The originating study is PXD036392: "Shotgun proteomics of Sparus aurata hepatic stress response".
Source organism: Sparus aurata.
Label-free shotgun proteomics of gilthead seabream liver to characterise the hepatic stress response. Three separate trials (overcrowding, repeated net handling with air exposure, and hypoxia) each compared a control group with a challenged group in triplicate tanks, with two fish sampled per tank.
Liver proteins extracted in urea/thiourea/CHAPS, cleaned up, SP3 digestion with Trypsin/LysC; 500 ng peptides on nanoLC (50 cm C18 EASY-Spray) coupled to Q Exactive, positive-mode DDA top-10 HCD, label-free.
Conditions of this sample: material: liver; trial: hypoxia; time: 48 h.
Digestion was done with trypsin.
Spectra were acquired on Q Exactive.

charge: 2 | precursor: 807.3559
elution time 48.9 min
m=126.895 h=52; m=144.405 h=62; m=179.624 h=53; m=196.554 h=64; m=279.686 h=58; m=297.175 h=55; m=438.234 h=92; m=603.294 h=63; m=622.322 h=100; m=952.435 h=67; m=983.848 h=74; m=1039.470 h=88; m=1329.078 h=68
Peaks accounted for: 438.234 -> y4; 622.322 -> y6; 952.435 -> y9; 1039.470 -> y10
What it could be:
- AASMDVSSENPSFGSK 0.90
Mods: none
Calculated monoisotopic mass: 1612.7039 Da
Precursor mass error: -4.1 ppm
Matched intensity: 39%
Cleavages seen: 4 of 15
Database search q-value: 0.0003
Protein: Si:dkeyp-104h9.5 (KIAA2013, A0A671WVG8)
Protein positions: 196-211
Measured neutral mass: 1612.697 Da
Order taken from the database: A1-V6, S8-N10, P11-S12, F13-K16